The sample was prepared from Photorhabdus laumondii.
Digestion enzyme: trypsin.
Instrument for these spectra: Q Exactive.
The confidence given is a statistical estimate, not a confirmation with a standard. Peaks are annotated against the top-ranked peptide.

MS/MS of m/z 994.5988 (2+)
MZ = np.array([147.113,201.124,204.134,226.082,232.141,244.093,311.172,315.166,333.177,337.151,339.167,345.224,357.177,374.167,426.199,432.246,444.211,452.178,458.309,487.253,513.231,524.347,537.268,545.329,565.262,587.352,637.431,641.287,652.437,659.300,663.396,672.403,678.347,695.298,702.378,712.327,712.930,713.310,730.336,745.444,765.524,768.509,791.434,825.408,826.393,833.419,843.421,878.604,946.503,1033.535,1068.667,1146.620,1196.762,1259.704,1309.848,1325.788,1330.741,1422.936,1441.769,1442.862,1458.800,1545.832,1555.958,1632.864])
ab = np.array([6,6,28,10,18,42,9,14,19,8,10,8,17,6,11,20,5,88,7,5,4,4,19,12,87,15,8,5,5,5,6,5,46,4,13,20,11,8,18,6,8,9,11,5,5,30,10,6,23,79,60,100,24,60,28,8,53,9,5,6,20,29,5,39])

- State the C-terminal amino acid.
  K, that is, lysine.

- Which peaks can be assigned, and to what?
  - y1, 147.113
- y2, 204.134
- y3, 333.177
- y4, 432.246
- y5, 545.329
- y7, 745.444
- y10, 1068.667
- y11, 1196.762
- y12, 1309.848
- y13, 1422.936
- y3-18, 315.166
- b3-17, 337.151
- b4-17, 452.178
- internal PLLTV, 524.347
- internal PLLTVI, 637.431

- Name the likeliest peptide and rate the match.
  QPQDPILKPLLTVIVEGK
Confidence: very high
Probable co-eluting peptide: ENISSQAILSIMDELIGR (2+, m/z 995.02): y2 232.141, b2 244.093, y3 345.224, b3 357.177, b4 444.211, y4 458.309, y5 587.352, b6 659.300, y6 702.378, b7 730.336, y7 833.419, b8 843.421, y8 946.503, y9 1033.535, y10 1146.620, y11 1259.704, y12 1330.741, y13 1458.800, y14 1545.832, y15 1632.864